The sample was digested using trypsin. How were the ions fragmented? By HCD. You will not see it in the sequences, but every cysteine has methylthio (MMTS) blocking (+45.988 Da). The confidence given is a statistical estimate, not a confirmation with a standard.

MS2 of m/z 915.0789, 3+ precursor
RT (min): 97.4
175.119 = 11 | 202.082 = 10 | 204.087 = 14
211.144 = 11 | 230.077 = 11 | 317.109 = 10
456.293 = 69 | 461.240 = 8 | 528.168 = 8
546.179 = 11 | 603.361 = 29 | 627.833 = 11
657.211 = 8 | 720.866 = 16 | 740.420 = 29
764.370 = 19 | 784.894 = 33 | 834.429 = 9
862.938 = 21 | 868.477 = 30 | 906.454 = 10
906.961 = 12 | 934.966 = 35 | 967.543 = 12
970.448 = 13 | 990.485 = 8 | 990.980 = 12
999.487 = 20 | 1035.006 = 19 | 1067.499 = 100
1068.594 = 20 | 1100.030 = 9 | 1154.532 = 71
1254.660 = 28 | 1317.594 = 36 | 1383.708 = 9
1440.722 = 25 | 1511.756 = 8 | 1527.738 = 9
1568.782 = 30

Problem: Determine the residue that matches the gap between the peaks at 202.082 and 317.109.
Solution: Observed 115.027, residue mass 115.027, matched to aspartate (D).

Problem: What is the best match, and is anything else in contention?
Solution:
1. SGGDGGDEAEGSGVGAGEGETVQHFPLAR, firm

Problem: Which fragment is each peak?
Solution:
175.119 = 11 [y1] | 202.082 = 10 [b3] | 204.087 = 14 [?]
211.144 = 11 [internal-PL] | 230.077 = 11 [internal-GGD] | 317.109 = 10 [b4]
456.293 = 69 [y4] | 461.240 = 8 [?] | 528.168 = 8 [b7-H2O]
546.179 = 11 [b7] | 603.361 = 29 [y5] | 627.833 = 11 [y11++]
657.211 = 8 [b8-H2O] | 720.866 = 16 [y13++] | 740.420 = 29 [y6]
764.370 = 19 [?] | 784.894 = 33 [y15++] | 834.429 = 9 [y16++]
862.938 = 21 [y17++] | 868.477 = 30 [y7] | 906.454 = 10 [y18++]
906.961 = 12 [y18++ isotope] | 934.966 = 35 [y19++] | 967.543 = 12 [y8]
970.448 = 13 [?] | 990.485 = 8 [y20-H2O++] | 990.980 = 12 [y20-NH3++]
999.487 = 20 [y20++] | 1035.006 = 19 [y21++] | 1067.499 = 100 [?]
1068.594 = 20 [y9] | 1100.030 = 9 [?] | 1154.532 = 71 [?]
1254.660 = 28 [y11] | 1317.594 = 36 [?] | 1383.708 = 9 [y12]
1440.722 = 25 [y13] | 1511.756 = 8 [y14] | 1527.738 = 9 [?]
1568.782 = 30 [y15]

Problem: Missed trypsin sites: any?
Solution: Missed cleavages: none.